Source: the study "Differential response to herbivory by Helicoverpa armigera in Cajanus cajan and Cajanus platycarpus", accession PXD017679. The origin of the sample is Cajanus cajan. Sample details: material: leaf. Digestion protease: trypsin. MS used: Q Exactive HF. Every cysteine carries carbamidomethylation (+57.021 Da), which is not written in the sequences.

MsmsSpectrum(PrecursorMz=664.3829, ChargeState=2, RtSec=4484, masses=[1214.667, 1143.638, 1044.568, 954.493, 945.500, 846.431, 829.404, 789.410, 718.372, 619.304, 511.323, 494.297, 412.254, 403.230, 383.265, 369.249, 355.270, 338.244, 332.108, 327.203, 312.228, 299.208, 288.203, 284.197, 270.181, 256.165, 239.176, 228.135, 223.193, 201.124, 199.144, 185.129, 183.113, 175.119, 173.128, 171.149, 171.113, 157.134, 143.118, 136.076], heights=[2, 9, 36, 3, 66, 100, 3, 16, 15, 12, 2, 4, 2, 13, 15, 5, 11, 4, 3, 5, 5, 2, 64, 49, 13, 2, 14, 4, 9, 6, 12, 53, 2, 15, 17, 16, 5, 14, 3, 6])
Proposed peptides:
* IAVVVGAVTDDIR, probability 0.99
PTMs: none
Molecular formula: C58H102N16O19
Calculated monoisotopic mass: 1326.7507 Da
Precursor error: +0.4 ppm
Share of listed intensity explained: 92%
Bond coverage: 11 of 12
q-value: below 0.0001
Neutral mass: 1326.751 Da
Residues the ladder does not order: T9-D10
Interpreted peaks: 143.118: int AV-CO; 157.134: a2; 171.113: int AV; 171.149: int VV-CO; 173.128: int VT-CO; 175.119: y1; 183.113: int VT-H2O; 185.129: b2; 199.144: int VV; 201.124: int VT; 228.135: int VGA; 256.165: int VVG; 270.181: int AVV; 284.197: b3; 288.203: y2; 327.203: int VVGA; 332.108: int TDD; 355.270: a4; 369.249: int AVVV; 383.265: b4; 403.230: y3; 619.304: y5; 718.372: y6; 789.410: y7; 829.404: y8-NH3; 846.431: y8; 945.500: y9; 1044.568: y10; 1143.638: y11; 1214.667: y12